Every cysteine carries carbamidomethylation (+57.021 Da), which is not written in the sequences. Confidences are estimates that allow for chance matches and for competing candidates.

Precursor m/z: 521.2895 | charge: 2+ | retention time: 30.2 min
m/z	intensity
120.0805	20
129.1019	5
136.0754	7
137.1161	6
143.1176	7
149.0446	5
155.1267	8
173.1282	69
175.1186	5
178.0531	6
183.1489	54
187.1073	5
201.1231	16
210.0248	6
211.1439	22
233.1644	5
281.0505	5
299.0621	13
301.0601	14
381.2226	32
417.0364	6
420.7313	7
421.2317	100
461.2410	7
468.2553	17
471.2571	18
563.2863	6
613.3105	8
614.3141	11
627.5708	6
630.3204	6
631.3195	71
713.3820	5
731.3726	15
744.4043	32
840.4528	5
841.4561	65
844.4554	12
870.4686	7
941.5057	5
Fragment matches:
y1 +K[+8.0142]	155.13
y3 +PE	381.22
y4 +S	468.26
y5 +Y	631.32
y6 +I	744.40
y7 +P	841.46
y7^2	421.23
b2 +SL	201.12
y1-18	137.12
y5-18	613.31
a2	173.13
int. LP-28	183.15
int. LP	211.14
int. PIYS	461.24
Y immonium	136.08
Interpretation: SLPIYSPEK[+8.0142] (0.99)
Modifications: a heavy SILAC label on K9; Chemical formula: C42[13C]6H76N8[15N]2O15; Mass error: +1.0 ppm; Bonds covered: 6 of 8; Measured neutral mass: 1040.564 Da

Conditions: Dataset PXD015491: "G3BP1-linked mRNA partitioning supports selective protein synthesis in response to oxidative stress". Taxonomy: Homo sapiens. The proteins underwent trypsin digestion. MS2 spectra: HCD, acquired on Orbitrap Fusion Lumos.